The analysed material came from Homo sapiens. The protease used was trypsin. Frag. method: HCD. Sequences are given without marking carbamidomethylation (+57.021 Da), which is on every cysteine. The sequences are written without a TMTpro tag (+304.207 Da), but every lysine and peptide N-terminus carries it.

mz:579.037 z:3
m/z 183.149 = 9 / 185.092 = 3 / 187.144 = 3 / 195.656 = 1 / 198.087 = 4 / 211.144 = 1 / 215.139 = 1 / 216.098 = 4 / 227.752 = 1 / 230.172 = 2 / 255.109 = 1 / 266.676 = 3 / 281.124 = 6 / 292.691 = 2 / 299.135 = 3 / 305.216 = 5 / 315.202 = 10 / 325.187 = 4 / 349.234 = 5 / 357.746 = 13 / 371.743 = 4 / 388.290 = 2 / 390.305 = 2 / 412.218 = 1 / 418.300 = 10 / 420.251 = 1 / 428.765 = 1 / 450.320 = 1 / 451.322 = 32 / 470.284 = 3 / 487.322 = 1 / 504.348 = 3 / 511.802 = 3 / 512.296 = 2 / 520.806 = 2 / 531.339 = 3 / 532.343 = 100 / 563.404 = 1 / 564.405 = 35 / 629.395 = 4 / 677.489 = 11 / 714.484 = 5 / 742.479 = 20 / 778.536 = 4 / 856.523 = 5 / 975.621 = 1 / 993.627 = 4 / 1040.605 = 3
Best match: LNPINTTLLK
Estimated confidence: near certain
Other candidates: -
Elemental formula: C67[13C]14H141N15[15N]4O21; Intensity explained: 78%; Cleavages seen: 9 of 9; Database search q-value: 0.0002; From protein: Protein NDRG3 (NDRG3, Q9UGV2); Taxon: Homo sapiens; Observed mass: 1734.089 Da
Matched peaks:
internal-PI-CO 183.149
internal-TL-CO 187.144
internal-NT-H2O 198.087
internal-PI 211.144
internal-TL 215.139
internal-NT 216.098
intact tag 305.216
internal-NPI 325.187
a1 390.305
b1 418.300
y1 451.322
a2 504.348
b2 532.343
y2 564.405
b3 629.395
y3 677.489
a4 714.484
b4 742.479
y4 778.536
b5 856.523
y6-H2O 975.621
y6 993.627
b7-H2O 1040.605